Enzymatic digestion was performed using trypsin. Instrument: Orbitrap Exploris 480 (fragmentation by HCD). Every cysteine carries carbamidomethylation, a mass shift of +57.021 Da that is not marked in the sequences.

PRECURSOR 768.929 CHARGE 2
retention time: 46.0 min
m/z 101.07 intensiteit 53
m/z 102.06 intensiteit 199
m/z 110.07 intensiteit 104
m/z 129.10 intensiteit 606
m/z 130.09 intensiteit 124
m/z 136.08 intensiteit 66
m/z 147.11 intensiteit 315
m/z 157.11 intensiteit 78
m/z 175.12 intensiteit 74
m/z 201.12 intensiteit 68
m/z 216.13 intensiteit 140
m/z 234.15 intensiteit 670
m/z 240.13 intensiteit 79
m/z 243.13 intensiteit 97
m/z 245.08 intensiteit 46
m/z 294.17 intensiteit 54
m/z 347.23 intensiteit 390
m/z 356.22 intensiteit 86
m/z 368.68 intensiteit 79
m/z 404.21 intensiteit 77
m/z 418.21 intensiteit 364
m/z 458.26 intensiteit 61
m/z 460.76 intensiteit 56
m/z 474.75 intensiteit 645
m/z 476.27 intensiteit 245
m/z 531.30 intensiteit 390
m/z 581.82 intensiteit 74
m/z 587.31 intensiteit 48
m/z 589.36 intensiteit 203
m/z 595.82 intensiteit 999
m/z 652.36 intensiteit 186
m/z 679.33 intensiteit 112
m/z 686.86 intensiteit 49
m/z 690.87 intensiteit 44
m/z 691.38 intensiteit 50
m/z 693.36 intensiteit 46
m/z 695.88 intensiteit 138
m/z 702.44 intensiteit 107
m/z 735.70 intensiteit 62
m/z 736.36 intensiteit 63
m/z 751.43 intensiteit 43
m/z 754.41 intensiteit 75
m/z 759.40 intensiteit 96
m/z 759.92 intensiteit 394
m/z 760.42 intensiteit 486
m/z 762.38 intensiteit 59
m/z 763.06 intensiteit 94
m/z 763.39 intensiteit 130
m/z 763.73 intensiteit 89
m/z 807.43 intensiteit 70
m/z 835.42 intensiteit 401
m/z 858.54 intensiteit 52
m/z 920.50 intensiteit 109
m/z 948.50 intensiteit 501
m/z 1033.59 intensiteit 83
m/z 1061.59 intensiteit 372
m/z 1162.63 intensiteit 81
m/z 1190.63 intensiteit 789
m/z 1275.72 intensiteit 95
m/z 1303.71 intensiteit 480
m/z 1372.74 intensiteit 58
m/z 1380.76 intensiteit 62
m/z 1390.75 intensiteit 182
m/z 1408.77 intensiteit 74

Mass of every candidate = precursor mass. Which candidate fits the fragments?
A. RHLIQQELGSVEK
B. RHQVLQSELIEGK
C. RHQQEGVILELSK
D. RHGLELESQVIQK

The answer is C, RHQQEGVILELSK.

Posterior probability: 99%
Fragment matches: {"595.82": "b10 2+", "1190.63": "b10", "234.15": "y2", "474.75": "b8 2+", "129.10": "y1-H2O", "948.50": "b8", "760.42": "precursor-NH3 2+", "1303.71": "b11", "835.42": "b7", "759.92": "precursor-H2O 2+", "347.23": "y3", "531.30": "b9 2+", "1061.59": "b9", "418.21": "b7 2+", "147.11": "y1", "476.27": "y4", "589.36": "y5", "102.06": "immonium E", "652.36": "b11 2+", "1390.75": "b12", "216.13": "y2-H2O", "695.88": "b12 2+", "130.09": "y1-NH3", "679.33": "b5", "920.50": "a8", "702.44": "y6", "110.07": "immonium H", "243.13": "internal LE", "1275.72": "a11", "356.22": "internal ILE", "1033.59": "a9", "1162.63": "a10", "368.68": "b6 2+", "404.21": "b3-H2O", "807.43": "a7", "201.12": "internal LS", "1380.76": "y12", "458.26": "y4-H2O", "1372.74": "b12-H2O", "294.17": "b2", "101.07": "immonium Q", "691.38": "y12 2+ isotope", "587.31": "b10-NH3 2+", "690.87": "y12 2+"}